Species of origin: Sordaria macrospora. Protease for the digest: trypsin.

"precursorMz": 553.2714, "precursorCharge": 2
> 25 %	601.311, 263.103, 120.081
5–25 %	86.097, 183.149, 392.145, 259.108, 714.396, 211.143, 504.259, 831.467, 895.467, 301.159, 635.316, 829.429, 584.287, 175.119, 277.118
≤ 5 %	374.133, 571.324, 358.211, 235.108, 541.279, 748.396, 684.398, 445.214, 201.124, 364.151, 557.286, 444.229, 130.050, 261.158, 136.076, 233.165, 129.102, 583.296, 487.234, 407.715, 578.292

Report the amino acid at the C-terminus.
Arginine, symbol R.

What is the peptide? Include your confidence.
[+42.0106]-SFDIPPTMR
Probability correct: 99%

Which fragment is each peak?
y1+: 175.119
y4+: 504.259
y5+: 601.311
y5++: 301.159
y6+: 714.396
y7+: 829.429
b1+: 130.050
b2+: 277.118
b3+: 392.145
y4-NH3+: 487.234
y5-H2O+: 583.296
y5-NH3+: 584.287
b2-H2O+: 259.108
b3-H2O+: 374.133
a3+: 364.151
internal IP-CO: 183.149
internal IP: 211.143
internal FD-CO: 235.108
internal FD: 263.103
L/I immonium: 86.097
F immonium: 120.081